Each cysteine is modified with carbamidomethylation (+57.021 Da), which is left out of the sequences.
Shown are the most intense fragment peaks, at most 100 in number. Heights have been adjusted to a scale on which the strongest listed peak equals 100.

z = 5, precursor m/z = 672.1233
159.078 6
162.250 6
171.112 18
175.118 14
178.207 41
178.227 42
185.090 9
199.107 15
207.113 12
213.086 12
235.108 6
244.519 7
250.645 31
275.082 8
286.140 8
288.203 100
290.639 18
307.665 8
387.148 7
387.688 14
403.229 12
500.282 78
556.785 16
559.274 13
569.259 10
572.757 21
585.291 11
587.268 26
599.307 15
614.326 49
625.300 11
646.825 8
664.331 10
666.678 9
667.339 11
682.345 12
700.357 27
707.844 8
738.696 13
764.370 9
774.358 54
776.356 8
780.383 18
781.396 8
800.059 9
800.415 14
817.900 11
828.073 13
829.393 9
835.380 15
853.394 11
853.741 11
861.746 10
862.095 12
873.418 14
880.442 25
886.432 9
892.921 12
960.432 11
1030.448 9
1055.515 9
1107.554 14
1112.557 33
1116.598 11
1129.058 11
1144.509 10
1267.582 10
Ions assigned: 288.203 -> y2+; 500.282 -> y4+; 774.358 -> y6+; 614.326 -> y5+; 250.645 -> y4++; 700.357 -> b7+; 587.268 -> b6+; 572.757 -> y10++; 171.112 -> a2+; 835.380 -> y14++; 199.107 -> b2+; 599.307 -> internal PSSDVL; 387.688 -> y6++; 175.118 -> y1+; 559.274 -> a6+; 403.229 -> y3+; 682.345 -> b7-H2O+; 213.086 -> internal PD; 853.394 -> y21+++; 960.432 -> y8+; 861.746 -> b23+++; 569.259 -> b6-H2O+; 1144.509 -> y10+; 185.090 -> internal PS; 886.432 -> y22+++; 275.082 -> internal CN; 781.396 -> b8-H2O+; 286.140 -> b3+; 307.665 -> y5++; 387.148 -> internal PSSD
ID: TPSSDVLVFDYTKHPAK(gg)PDPSGECNPDLR - tentative; alternatively TPSSDVLVFDYTK(gg)HPAKPDPSGECNPDLR - tentative
These differ only in where the modification sits.
Observed mass: 3355.580 Da

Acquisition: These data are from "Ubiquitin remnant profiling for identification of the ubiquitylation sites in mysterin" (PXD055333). Sample organism: Homo sapiens. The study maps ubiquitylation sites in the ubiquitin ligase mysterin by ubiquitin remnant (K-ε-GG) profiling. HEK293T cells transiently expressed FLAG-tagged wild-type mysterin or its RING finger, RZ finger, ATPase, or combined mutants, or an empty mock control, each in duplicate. Sample conditions: strain: HEK293T; material: cells; genotype: mysterin RING finger and ATPase mutant (H4014N/K2426A/K2775A) overexpression; extract: K-ε-GG ubiquitin remnant peptide enrichment. Peptides were produced with trypsin as the protease. Instrument: Orbitrap Fusion Lumos (fragmentation by HCD).